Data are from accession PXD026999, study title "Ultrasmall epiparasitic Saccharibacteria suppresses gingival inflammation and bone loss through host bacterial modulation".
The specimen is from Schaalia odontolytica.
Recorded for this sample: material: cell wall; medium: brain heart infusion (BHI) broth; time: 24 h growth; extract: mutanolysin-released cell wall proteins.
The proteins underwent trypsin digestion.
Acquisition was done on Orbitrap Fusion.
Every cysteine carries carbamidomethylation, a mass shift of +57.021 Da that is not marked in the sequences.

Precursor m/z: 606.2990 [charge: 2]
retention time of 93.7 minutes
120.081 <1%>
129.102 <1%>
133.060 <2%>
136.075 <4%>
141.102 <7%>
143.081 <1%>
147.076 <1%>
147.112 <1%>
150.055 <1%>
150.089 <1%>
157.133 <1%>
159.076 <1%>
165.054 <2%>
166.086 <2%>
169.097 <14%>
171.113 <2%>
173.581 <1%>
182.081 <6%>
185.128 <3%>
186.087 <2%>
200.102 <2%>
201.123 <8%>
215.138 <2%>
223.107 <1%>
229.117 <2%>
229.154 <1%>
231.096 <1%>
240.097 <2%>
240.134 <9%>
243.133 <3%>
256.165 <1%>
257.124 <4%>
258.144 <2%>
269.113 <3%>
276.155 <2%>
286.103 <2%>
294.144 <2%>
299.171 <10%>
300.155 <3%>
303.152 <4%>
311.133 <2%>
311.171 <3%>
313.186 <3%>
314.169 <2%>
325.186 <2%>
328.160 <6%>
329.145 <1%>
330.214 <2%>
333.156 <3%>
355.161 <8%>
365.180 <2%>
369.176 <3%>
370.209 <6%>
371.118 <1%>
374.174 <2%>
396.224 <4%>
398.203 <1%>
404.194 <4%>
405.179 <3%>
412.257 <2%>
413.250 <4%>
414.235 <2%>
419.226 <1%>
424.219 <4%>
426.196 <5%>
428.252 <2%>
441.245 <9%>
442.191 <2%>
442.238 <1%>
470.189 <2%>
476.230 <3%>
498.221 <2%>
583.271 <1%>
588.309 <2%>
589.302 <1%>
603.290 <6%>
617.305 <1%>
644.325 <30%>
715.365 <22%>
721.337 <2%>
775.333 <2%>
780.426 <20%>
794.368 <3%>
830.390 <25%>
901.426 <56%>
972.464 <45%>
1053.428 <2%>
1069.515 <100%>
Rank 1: AAPAADAPAAEEK
Reliability: 99%
Modified residues: none; Chemical formula: C51H82N14O20; Theoretical neutral mass: 1210.5830 Da; Mass error: +0.4 ppm; Explained intensity: 64%; Bonds covered: 9 of 12; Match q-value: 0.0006; Taxon: Schaalia odontolytica; Termini: one end was not made by the enzyme
Assignments:
147.11: y1 +K
276.16: y2 +E
476.23: y4 +AE
644.33: y6 +PA
715.37: y7 +A
830.39: y8 +D
901.43: y9 +A
972.46: y10 +A
1069.52: y11 +P
143.08: b2 +AA
240.13: b3 +P
311.17: b4 +A
129.10: y1-H2O
258.14: y2-H2O
141.10: internal AP-CO
169.10: internal AP
329.15: internal AADA
355.16: internal PAAD
369.18: internal PAAE
426.20: internal PAADA
498.22: internal PAAEE